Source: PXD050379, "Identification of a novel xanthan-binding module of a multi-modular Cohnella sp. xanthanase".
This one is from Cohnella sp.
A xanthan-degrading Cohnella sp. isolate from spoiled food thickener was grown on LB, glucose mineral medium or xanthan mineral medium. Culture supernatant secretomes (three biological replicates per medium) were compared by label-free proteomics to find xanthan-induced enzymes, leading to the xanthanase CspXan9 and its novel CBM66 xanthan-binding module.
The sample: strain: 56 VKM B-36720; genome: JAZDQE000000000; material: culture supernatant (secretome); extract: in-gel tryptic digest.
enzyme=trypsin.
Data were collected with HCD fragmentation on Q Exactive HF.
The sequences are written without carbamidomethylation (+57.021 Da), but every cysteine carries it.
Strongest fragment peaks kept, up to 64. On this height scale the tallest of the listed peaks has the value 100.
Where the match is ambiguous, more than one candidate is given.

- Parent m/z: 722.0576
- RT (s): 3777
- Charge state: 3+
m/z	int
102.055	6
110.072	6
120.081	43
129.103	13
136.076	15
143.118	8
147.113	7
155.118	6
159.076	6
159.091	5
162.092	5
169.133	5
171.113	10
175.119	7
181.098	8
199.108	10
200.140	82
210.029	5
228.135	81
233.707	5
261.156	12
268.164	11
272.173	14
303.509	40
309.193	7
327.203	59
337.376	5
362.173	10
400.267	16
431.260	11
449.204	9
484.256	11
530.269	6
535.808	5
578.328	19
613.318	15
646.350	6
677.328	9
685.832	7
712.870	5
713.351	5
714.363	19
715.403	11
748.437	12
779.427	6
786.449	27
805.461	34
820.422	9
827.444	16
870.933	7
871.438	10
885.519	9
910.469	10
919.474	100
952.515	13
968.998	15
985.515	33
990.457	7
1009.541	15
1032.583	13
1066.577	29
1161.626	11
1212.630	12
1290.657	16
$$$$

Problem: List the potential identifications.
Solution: TMRPEVLTGLGGFGGLFGLNK
How sure: 0.99

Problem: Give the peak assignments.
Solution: 147.113 = y1, 261.156 = y2, 431.260 = y4, 578.328 = y5, 748.437 = y7, 805.461 = y8, 952.515 = y9, 1009.541 = y10, 1066.577 = y11, 714.363 = b6, 827.444 = b7, 985.515 = b9, 1212.630 = b12, 129.103 = y1-H2O, 910.469 = b8-H2O, 484.256 = b9-H2O²⁺, 228.135 = GLG internal, 102.055 = imm(E), 120.081 = imm(F)

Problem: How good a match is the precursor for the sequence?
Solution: We calculate m/z 722.0576, so the error is 0.0 ppm.

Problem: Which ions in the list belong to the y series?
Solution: y1, y2, y4, y5, y7, y8, y9, y10 and y11.

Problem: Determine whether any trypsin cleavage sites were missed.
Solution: None were missed.

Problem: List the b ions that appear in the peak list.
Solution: b6, b7, b9 and b12.